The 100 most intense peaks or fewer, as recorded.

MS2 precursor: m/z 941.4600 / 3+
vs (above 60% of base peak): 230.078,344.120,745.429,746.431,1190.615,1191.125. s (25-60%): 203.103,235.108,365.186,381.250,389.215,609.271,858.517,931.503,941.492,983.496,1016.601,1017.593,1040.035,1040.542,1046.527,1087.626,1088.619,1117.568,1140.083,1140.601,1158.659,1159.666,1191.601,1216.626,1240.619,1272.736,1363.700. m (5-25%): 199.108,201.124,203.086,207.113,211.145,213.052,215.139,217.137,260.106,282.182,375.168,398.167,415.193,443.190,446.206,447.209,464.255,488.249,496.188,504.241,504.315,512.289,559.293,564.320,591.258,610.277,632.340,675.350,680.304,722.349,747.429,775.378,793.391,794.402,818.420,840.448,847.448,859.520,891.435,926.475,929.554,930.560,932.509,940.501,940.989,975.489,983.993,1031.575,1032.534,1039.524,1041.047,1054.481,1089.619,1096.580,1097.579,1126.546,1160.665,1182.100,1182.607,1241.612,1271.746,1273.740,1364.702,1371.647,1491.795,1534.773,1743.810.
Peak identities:
y3: 389.215
y4: 504.241
y5: 632.340
y6: 818.420
y7: 931.503
y8: 1046.527
y9: 1117.568
y9++: 559.293
y10: 1216.626
y11: 1363.700
y12: 1491.795
y14++: 847.448
y16++: 926.475
y17++: 983.496
y18++: 1040.035
y19++: 1096.580
y20++: 1140.083
y21++: 1190.615
b2: 230.078
b3: 344.120
b4: 443.190
y21-NH3++: 1182.100
b2-NH3: 213.052
a4: 415.193
y7 M+1: 932.509
y17++ M+1: 983.993
y18++ M+1: 1040.542
y18++ M+2: 1041.047
y21-NH3++ M+1: 1182.607
y21++ M+1: 1191.125
y11 M+1: 1364.702
Call: NDNVTSLLNASSDKFVADLWKDVDR
Est. probability: 0.90
Mods: none | Molecular formula: C122H192N34O43 | Calculated monoisotopic mass: 2821.3883 Da | Mass error: -10.7 ppm | Explained intensity: 39% | Backbone bonds with an ion: 19 of 24

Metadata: The specimen is from Homo sapiens. Conditions of this sample: material: colon mucosa biopsy (sigmoid); clinical group: ulcerative colitis (non-inflamed tissue); method: nanoLC C18, Q Exactive Plus, positive DDA, label-free. Peptide fragmentation: HCD.